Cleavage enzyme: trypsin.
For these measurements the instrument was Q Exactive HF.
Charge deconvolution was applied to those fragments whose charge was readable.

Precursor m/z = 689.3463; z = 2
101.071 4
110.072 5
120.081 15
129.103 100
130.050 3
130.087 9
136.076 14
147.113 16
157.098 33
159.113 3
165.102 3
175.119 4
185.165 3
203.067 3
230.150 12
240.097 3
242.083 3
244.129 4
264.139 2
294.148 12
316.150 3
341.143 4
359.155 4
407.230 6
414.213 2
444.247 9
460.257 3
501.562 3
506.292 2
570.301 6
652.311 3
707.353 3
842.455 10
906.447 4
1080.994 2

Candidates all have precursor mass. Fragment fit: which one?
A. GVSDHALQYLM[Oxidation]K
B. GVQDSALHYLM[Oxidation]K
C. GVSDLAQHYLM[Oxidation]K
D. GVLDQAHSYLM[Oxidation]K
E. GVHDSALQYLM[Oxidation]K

C, peptide GVSDLAQHYLM[Oxidation]K. Ion matches (b and y): 7 for A, 6 for B, 9 for C, 5 for D and 5 for E.

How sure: near certain, 99%
Labelled peaks: 129.103 -> a2, 157.098 -> b2, 147.113 -> y1, 136.076 -> immonium Y, 294.148 -> y2, 230.150 -> y2-CH4SO, 842.455 -> y7-CH4SO, 130.087 -> y1-NH3, 570.301 -> y4, 407.230 -> y3, 110.072 -> immonium H, 359.155 -> b4, 906.447 -> y7, 341.143 -> b4-H2O, 101.071 -> immonium Q, 244.129 -> b3, 203.067 -> int(SD), 316.150 -> int(SDL), 707.353 -> y5, 652.311 -> y11-NH3²⁺, 414.213 -> int(HYL)